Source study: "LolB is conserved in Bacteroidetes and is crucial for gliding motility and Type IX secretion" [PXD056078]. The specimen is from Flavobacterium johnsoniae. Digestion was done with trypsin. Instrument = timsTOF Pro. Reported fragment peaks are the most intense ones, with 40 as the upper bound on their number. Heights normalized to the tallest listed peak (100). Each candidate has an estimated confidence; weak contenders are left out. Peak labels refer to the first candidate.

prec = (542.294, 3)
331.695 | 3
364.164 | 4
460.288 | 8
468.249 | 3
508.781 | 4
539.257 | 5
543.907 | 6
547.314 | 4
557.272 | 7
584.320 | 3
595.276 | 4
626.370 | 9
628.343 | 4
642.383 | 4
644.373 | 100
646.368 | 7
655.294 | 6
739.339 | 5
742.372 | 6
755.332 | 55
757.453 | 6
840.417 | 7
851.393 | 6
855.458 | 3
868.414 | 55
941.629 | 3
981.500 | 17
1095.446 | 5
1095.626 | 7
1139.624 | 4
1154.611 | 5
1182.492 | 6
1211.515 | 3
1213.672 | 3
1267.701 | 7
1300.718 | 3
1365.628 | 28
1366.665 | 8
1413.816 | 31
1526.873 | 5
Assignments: y4 = 460.29, y5 = 547.31, y6 = 644.37, y7 = 757.45, b5 = 539.26, b7 = 755.33, b8 = 868.41, b9 = 981.50, b8-NH3 = 851.39, a8 = 840.42
Potential peptides:
1. TATHQTDILPSLATR: strong
Modified residues: none | Cleavages seen: 6 of 14 | Taxon: Flavobacterium johnsoniae | Measured neutral mass: 1623.860 Da